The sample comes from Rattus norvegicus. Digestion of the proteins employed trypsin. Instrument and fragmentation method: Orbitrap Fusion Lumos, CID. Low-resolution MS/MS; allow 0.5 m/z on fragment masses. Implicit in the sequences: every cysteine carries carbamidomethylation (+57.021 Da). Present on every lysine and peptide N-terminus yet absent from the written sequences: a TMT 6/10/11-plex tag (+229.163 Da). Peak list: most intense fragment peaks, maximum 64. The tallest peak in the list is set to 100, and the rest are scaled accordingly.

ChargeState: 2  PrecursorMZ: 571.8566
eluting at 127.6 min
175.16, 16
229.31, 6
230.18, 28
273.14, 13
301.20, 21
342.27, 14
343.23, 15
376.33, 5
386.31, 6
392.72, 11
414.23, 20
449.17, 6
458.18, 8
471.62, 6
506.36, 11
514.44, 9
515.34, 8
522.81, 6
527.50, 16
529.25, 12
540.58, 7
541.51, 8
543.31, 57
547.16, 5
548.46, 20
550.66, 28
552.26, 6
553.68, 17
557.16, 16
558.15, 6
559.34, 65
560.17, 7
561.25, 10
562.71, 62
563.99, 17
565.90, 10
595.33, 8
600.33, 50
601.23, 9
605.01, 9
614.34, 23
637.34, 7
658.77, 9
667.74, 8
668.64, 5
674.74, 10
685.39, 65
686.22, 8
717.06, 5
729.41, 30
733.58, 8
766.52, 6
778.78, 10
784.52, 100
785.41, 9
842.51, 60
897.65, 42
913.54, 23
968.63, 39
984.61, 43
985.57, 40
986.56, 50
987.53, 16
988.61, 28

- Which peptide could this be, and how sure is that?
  {"AIEAAVLAR": 0.99}

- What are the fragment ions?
  784.52 b6; 685.39 b5; 562.71 p-H2O(2+); 842.51 y8; 543.31 b3; 600.33 y6; 897.65 b7; 968.63 b8; 729.41 y7; 614.34 b4; 301.20 b1; 414.23 b2; 175.16 y1; 342.27 y3-NH3; 273.14 a1; 529.25 y5; 785.41 b6 iso1; 601.23 y6 iso1; 686.22 b5 iso1; 458.18 y4; 766.52 b6-H2O; 386.31 a2

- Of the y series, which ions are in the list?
  y1, y4, y5, y6, y7 and y8.

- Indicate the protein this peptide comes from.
  Delta-1-pyrroline-5-carboxylate dehydrogenase, mitochondrial (Aldh4a1, P0C2X9), residues 104 to 112 (other genes whose proteins hold it: 2).

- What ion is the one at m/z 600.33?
  The annotation at m/z 600.33 is y6, which stands for the last 6 residues (AAVLAR), charge 1+.